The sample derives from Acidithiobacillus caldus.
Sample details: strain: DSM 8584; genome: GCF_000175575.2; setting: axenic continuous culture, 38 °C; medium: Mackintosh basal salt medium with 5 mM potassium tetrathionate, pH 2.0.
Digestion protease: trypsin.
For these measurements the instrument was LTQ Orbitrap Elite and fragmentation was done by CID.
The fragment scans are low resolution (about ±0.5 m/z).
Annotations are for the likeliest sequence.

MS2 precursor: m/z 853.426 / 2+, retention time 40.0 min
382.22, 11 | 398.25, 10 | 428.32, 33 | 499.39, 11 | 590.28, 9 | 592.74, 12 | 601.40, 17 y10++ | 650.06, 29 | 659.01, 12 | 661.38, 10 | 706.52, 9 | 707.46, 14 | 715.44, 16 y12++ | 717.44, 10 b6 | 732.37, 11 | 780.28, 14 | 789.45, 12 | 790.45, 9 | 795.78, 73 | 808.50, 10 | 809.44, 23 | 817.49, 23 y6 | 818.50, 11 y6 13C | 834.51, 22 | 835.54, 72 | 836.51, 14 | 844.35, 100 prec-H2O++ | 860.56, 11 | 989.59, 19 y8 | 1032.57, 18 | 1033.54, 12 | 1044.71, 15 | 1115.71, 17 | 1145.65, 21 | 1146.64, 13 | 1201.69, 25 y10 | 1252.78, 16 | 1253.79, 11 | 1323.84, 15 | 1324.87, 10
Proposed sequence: YLNNPDGDTINWRK
Conf.: 0.90
PTMs: none; Elemental formula: C75H112N22O24; Calculated monoisotopic mass: 1704.8220 Da; Cleavages seen: 4 of 13; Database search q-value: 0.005; Protein: Outer membrane protein assembly factor BamC (BAE27_00715, A0A1E7YVW8); Location: 202-215; Taxon: Acidithiobacillus caldus; Residues the ladder does not order: Y1-L2, P5-D6, G7-D8, T9-K14